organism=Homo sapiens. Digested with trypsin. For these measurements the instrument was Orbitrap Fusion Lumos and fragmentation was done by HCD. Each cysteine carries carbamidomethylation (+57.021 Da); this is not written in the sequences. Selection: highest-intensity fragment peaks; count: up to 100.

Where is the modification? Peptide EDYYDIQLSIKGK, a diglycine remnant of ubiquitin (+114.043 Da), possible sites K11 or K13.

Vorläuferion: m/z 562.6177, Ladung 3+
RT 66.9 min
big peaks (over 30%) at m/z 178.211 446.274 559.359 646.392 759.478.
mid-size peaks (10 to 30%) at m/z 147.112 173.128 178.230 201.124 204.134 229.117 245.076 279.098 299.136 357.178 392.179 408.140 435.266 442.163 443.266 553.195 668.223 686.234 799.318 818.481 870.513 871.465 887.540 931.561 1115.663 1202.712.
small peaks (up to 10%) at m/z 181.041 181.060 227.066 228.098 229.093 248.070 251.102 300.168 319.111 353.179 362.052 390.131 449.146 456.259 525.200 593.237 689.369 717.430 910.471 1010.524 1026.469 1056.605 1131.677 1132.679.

The fragment evidence, y1 at 147.112 and y2 at 204.134, agrees with K11 but not with K13. The location is K11: EDYYDIQLSIK[GG]GK.

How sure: firm
Interpreted peaks:
147.112  y1
204.134  y2
446.274  y3
559.359  y4
646.392  y5
759.478  y6
887.540  y7
1115.663  y9
245.076  b2
408.140  b3
686.234  b5
799.318  b6
870.513  y7-NH3
435.266  y7-H2O 2+
227.066  b2-H2O
390.131  b3-H2O
553.195  b4-H2O
668.223  b5-H2O
173.128  internal LS-CO
201.124  internal LS
229.117  internal DI
251.102  internal DY-CO
279.098  internal DY
300.168  internal K[GG]G
357.178  internal DIQ
442.163  internal DYY
443.266  internal SIK[GG]